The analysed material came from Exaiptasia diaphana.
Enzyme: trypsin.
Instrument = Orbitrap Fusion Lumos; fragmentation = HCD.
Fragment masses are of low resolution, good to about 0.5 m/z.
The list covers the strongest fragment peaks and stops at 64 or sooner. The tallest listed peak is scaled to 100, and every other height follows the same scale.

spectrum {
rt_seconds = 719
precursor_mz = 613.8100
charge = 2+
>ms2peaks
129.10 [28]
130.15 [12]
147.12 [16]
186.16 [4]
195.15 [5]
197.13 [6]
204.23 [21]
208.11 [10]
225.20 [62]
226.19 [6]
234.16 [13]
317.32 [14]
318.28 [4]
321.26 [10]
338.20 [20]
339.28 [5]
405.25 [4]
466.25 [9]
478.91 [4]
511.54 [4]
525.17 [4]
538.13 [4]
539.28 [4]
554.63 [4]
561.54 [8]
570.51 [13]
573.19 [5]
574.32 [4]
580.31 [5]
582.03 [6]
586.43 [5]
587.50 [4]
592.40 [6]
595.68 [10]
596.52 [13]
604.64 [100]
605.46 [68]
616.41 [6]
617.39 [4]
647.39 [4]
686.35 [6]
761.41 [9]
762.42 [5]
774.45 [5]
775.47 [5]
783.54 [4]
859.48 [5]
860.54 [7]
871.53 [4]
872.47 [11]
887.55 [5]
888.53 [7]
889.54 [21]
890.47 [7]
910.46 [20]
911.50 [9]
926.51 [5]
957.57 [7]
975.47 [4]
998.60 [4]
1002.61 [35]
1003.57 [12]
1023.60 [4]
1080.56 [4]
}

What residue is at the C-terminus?
Lysine, K.

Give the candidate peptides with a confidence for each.
- SHIQNNTDIGK	near certain

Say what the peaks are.
p-H2O++ at 604.64, b2 at 225.20, y9 at 1002.61, y1-H2O at 129.10, y2 at 204.23, y8 at 889.54, b3 at 338.20, b8 at 910.46, y1 at 147.12, y3 at 317.32, y10++ at 570.51, y9 iso1 at 1003.57, y8-NH3 at 872.47, b3-NH3 at 321.26, b2-NH3 at 208.11, b8 iso1 at 911.50, b4 at 466.25, y7 at 761.41, y8 iso1 at 890.47, a2 at 197.13, y7 iso1 at 762.42, b5 at 580.31, b10 at 1080.56, y6 at 647.39, y2-H2O at 186.16, b9 at 1023.60, y8-H2O at 871.53

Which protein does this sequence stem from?
GTP:AMP phosphotransferase, mitochondrial (A0A913YCP1), residues 32 to 42 (shared; other genes: 1).

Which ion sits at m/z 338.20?
The ion observed at m/z 338.20 is b3. It represents the first 3 residues (SHI), charge 1+.

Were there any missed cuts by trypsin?
Count: 0.

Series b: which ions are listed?
b2, b3, b4, b5, b8, b9 and b10.